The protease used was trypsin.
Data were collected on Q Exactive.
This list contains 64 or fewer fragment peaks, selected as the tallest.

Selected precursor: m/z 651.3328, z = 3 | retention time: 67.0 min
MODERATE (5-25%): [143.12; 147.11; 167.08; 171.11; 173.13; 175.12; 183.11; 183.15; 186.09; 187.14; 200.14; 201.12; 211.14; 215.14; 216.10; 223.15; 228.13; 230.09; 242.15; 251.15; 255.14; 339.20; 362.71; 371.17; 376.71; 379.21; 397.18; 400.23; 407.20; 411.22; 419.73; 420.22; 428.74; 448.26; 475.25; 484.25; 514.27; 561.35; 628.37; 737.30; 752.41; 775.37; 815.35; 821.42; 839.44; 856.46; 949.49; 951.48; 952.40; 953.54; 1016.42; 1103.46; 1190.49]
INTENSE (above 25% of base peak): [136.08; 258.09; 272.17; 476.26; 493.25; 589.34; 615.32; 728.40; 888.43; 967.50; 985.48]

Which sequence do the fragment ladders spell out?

Precursor m/z 651.3328 at 3+ works out to 1950.977 Da neutral mass.

Stepping through the y ions from the C-terminus, beginning from water plus a proton (19.018):
y1 175.12: +156.10 = R
y2 272.17: +97.05 = P
y3 400.23: +128.06 = Q
y4 514.27: +114.04 = N
y5 615.32: +101.05 = T
y6 728.40: +113.08 = L/I
y7 888.43: +160.03 = C(+57.02)
y8 985.48: +97.05 = P
From the last y ion to the whole peptide (MH+): 966.50 = residues not identified by this step

b series, N-terminal end first, starting from the mass of a proton (1.007):
b2 211.14: +210.13 = a gap consistent with L/I + P
b3 339.20: +128.06 = Q
b4 476.26: +137.06 = H
b5 589.34: +113.08 = L/I
b6 752.41: +163.07 = Y
b7 839.44: +87.03 = S
b8 967.50: +128.06 = Q

Partial sequence: [gap 210.13]QHLYSQPC(+57.02)LTNQPR. L is written for L/I.

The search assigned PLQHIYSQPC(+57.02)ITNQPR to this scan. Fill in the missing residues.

210.13 = PL (calculated 210.137)
The whole peptide comes to 1950.973 Da, against 1950.977 measured.

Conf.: almost certain
Peak assignments:
| m/z | ion |
|---|---|
| 136.08 | imm. Y |
| 175.12 | y_1 |
| 183.15 | a_2 |
| 187.14 | int. IT-28 |
| 211.14 | b_2 |
| 215.14 | int. IT |
| 216.10 | int. SQ |
| 223.15 | int. HI-28 |
| 230.09 | int. PC(+57.02)-28 |
| 242.15 | int. LQ |
| 251.15 | int. HI |
| 255.14 | y_2-17 |
| 258.09 | int. PC(+57.02) |
| 272.17 | y_2 |
| 339.20 | b_3 |
| 371.17 | int. PC(+57.02)I |
| 376.71 | b_6(2+) |
| 379.21 | int. LQH |
| 400.23 | y_3 |
| 411.22 | b_7-18(2+) |
| 420.22 | b_7(2+) |
| 448.26 | a_4 |
| 475.25 | b_8-18(2+) |
| 476.26 | b_4 |
| 484.25 | b_8(2+) |
| 493.25 | y_8(2+) |
| 514.27 | y_4 |
| 561.35 | a_5 |
| 589.34 | b_5 |
| 615.32 | y_5 |
| 728.40 | y_6 |
| 752.41 | b_6 |
| 821.42 | b_7-18 |
| 839.44 | b_7 |
| 888.43 | y_7 |
| 949.49 | b_8-18 |
| 967.50 | b_8 |
| 985.48 | y_8 |